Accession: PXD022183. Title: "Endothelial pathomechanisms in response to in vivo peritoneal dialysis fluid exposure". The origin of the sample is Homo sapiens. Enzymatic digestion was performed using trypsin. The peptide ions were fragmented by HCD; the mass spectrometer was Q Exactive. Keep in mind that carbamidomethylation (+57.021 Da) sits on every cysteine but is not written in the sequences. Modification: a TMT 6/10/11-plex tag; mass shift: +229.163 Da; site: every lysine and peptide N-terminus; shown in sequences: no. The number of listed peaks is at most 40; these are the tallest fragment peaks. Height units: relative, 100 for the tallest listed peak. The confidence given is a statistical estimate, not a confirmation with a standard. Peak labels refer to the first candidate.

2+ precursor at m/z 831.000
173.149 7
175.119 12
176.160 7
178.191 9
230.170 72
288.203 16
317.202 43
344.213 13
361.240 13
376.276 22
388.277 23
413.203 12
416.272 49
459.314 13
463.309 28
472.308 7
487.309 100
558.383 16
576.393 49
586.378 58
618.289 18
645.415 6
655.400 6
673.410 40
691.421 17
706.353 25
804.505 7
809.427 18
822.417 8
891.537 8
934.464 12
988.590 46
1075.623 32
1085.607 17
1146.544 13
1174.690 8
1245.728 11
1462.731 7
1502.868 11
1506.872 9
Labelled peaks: y1 376.28; y2 463.31; y3 576.39; y4 691.42; y5 804.51; y6 891.54; y7 988.59; y8 1075.62; y9 1174.69; y10 1245.73; b1 317.20; b2 416.27; b3 487.31; b4 586.38; b5 673.41; b9 1085.61; y3-H2O 558.38; b5-H2O 655.40; a2 388.28; a3 459.31; a5 645.42; int(PSLD) 413.20; whole tag 230.17
Call: SVAVSPSLDLSK 99%
Chemical formula: C68[13C]8H131N15[15N]2O23 | Theoretical neutral mass: 1659.9813 Da | Explained intensity: 77% | Backbone bonds with an ion: 11 of 11 | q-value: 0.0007 | Source protein: Filamin-A (FLNA, P21333) | Position in protein: 962-973 | Protein's organism: Homo sapiens | Specificity: one end was not made by the enzyme | Order not fixed by the main ion series: none